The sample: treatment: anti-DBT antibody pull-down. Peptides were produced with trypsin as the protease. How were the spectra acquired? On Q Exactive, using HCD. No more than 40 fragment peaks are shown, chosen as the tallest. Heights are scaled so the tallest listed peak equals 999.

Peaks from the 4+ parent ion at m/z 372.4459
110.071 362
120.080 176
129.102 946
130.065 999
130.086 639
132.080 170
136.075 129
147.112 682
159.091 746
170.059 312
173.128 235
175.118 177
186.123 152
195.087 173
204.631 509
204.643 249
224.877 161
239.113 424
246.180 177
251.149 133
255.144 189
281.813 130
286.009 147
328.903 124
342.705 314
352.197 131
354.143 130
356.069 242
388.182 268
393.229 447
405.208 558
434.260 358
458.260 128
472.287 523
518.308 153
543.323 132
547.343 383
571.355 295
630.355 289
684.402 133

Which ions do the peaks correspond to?
147.11 [y1 +K], 246.18 [y2 +V], 434.26 [y4 +ST], 547.34 [y5 +I], 684.40 [y6 +H], 342.71 [y6^2], 393.23 [y7^2 +T], 186.12 [b2 +KG], 388.18 [b4 +SD], 129.10 [y1-18], 130.09 [y1-17], 255.14 [b3-18], 352.20 [THI internal], 110.07 [H immonium], 159.09 [W immonium]

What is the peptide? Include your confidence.
1) KGSDQWTHISTVK: very strong

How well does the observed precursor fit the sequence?
The theoretical m/z is 372.4467, which gives an error of -2.1 ppm.